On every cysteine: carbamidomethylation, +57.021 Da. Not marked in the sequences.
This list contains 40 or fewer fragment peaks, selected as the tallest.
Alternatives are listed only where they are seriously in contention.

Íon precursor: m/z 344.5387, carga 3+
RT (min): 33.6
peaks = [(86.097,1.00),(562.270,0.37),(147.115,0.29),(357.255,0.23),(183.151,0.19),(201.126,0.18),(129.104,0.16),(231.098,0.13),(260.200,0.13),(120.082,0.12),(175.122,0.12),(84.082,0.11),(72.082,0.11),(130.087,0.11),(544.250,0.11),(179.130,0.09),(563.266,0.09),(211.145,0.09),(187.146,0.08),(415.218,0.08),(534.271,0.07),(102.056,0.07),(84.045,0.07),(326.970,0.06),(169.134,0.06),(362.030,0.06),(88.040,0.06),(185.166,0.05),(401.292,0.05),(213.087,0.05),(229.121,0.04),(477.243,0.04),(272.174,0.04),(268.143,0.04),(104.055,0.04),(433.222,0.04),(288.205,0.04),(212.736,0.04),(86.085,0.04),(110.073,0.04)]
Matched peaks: imm E-H2O = 84.045, imm K-NH3 = 84.082, imm L/I = 86.097, a1 = 102.056, imm F = 120.082, y1-H2O = 129.104, y1-NH3 = 130.087, y1 = 147.115, y3^2 = 179.130, int. IP-CO = 183.151, int. IP = 211.145, y2 = 260.200, b2-H2O = 268.143, y3 = 357.255, b3-H2O = 415.218, b3 = 433.222, a4 = 534.271, b4-H2O = 544.250, b4 = 562.270
Ranking:
1) ERFEIPIK, 99%
PTMs: none; Formula: C48H78N12O13; Bonds covered: 5 of 7; From protein: Long-chain-fatty-acid--CoA ligase 4 (ACSL4, O60488); Protein positions: 663-670; Protein's organism: Homo sapiens; Neutral mass: 1030.594 Da; Residues whose order the peaks leave open: E1-F3

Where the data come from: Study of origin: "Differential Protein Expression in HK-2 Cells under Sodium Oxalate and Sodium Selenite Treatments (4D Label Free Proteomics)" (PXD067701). Source organism: Homo sapiens. Enzyme: trypsin. Spectra were acquired by HCD fragmentation; the instrument was Q Exactive.